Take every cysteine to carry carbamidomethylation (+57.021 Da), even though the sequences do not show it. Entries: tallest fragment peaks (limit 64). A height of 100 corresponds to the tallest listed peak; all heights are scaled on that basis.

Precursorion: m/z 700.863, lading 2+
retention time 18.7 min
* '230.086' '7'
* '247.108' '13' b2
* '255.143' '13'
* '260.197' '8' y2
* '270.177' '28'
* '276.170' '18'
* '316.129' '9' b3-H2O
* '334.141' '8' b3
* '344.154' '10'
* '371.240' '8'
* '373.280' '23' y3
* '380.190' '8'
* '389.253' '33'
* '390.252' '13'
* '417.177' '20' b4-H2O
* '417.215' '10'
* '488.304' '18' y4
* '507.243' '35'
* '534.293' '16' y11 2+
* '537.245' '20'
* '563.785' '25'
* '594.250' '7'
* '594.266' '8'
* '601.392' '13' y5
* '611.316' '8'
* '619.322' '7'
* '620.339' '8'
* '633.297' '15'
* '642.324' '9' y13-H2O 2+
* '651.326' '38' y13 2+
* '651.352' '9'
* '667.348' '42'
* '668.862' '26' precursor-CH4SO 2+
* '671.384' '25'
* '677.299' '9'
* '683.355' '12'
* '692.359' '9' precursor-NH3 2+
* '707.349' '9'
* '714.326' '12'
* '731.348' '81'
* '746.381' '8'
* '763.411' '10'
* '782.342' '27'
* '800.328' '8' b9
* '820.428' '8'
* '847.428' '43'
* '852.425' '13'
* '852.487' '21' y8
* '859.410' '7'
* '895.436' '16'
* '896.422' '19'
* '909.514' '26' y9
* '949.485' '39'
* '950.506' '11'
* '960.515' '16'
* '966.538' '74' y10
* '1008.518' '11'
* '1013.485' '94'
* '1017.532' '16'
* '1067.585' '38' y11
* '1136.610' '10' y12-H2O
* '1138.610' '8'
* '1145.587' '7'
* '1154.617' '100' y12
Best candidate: VM[Oxidation]STGGGGHLDLLK
Probability correct: 99%
Runners-up: none close
Elemental formula: C59H101N17O20S
Calculated monoisotopic mass: 1399.7130 Da
Share of listed intensity explained: 37%
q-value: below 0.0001
Protein match: Polyunsaturated fatty acid lipoxygenase ALOX15 (Alox15, P39654)
Protein's organism: Mus musculus
Order not fixed by the main ion series: G7-H9, L13-K14

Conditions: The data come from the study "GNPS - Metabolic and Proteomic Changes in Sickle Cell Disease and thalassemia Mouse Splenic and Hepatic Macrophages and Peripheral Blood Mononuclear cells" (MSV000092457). The sample was taken from Mus musculus. Proteins were proteolysed with trypsin. For these measurements the instrument was timsTOF Pro 2.